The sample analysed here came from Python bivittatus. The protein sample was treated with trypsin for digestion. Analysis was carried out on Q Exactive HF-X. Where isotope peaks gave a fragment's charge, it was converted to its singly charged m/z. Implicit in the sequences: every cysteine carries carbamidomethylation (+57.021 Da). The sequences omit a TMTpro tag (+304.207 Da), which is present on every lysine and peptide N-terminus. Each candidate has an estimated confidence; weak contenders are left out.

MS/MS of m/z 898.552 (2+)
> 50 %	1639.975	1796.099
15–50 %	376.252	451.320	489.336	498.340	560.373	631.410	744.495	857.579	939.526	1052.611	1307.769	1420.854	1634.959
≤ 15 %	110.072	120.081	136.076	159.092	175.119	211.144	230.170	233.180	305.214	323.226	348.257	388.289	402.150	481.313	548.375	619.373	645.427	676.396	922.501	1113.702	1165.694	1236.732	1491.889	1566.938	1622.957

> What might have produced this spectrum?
{"ALAALLPAGSEPLIR": "confident, 99%"}

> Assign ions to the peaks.
175.119 [y1], 211.144 [internal LP], 305.214 [tag ion], 348.257 [a1], 376.252 [b1], 481.313 [y4-NH3], 489.336 [b2], 498.340 [y4], 560.373 [b3], 631.410 [b4], 744.495 [b5], 857.579 [b6], 922.501 [y9-NH3], 939.526 [y9], 1052.611 [y10], 1165.694 [y11], 1236.732 [y12], 1307.769 [y13], 1420.854 [y14], 1796.099 [precursor]

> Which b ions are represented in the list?
b1, b2, b3, b4, b5 and b6.

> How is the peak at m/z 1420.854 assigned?
m/z 1420.854: y14, the last 14 residues (LAALLPAGSEPLIR), charge 1+.

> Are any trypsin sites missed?
There are none.